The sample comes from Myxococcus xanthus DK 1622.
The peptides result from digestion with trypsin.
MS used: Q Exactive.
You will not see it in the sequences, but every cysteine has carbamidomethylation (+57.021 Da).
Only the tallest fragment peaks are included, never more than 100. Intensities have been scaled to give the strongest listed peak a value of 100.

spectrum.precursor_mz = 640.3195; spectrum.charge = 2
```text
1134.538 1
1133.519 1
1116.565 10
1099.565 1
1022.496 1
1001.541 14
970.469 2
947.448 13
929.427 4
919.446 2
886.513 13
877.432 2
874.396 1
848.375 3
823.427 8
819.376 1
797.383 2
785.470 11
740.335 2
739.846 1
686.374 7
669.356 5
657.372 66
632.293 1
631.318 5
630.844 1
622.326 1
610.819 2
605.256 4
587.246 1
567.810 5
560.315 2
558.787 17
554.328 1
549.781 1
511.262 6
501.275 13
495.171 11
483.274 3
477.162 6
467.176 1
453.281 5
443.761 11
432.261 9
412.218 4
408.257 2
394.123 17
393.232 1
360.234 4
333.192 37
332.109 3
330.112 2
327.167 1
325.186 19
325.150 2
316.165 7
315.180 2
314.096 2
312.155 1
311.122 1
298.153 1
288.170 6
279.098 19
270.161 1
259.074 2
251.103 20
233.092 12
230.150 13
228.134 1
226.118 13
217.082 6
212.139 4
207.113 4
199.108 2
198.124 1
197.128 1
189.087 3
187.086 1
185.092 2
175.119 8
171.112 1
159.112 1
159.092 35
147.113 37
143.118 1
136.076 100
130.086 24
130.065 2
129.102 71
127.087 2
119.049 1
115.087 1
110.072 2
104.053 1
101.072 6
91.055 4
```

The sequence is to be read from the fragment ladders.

A neutral mass of 1278.624 Da follows from the precursor at m/z 640.3195 with charge 2+.

For the y series, read from the C-terminus and start from water plus a proton (19.018):
y1 147.113: +128.095 = K
y2 333.192: +186.079 = W
y3 432.261: +99.069 = V
y4 560.315: +128.054 = Q
y5 657.372: +97.057 = P
y6 785.470: +128.098 = K
y7 886.513: +101.043 = T
y8 1001.541: +115.028 = D
y9 1116.565: +115.024 = D
Interval from the last y ion to the full peptide (MH+): 163.07 = Y

We read the b series from the N-terminus, starting from a proton (1.007):
b2 279.098: +278.091 = a gap consistent with D + Y, or F + M, or M + M(+15.99)
b3 394.123: +115.025 = D
b4 495.171: +101.048 = T
b? 848.375: +353.204 = unidentified residues
b? 947.448: +99.073 = V
b? 1133.519: +186.071 = W
Difference between MH+ less water and the last b ion: 128.10 = K

Matched peptide: YDDTKPQVWK. Calculated mass: 1278.624 Da.

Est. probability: 0.99
Peak assignments: immonium Y at 136.076, y1-H2O at 129.102, y5 at 657.372, y2 at 333.192, y1 at 147.113, immonium W at 159.092, y1-NH3 at 130.086, a2 at 251.103, internal PQV at 325.186, b2 at 279.098, y9²⁺ at 558.787, b3 at 394.123, y8 at 1001.541, b8 at 947.448, y8²⁺ at 501.275, internal PQ at 226.118, internal TK at 230.150, y7 at 886.513, y6 at 785.470, y7²⁺ at 443.761, b4 at 495.171, y9 at 1116.565, y3 at 432.261, y2-NH3 at 316.165, b4-H2O at 477.162, immonium Q at 101.072, internal DT at 217.082, internal PQVW at 511.262, precursor-H2O²⁺ at 631.318, internal KPQV at 453.281, b8-H2O at 929.427, internal TK-H2O at 212.139, b5-H2O at 605.256, internal DDT at 332.109, b7 at 848.375, internal DT-CO at 189.087, internal DDT-H2O at 314.096, a8 at 919.446, y4 at 560.315, y2-H2O at 315.180, b9 at 1133.519, a4 at 467.176, y9-H2O²⁺ at 549.781, internal PQ-CO at 198.124, y6²⁺ at 393.232, internal QV at 228.134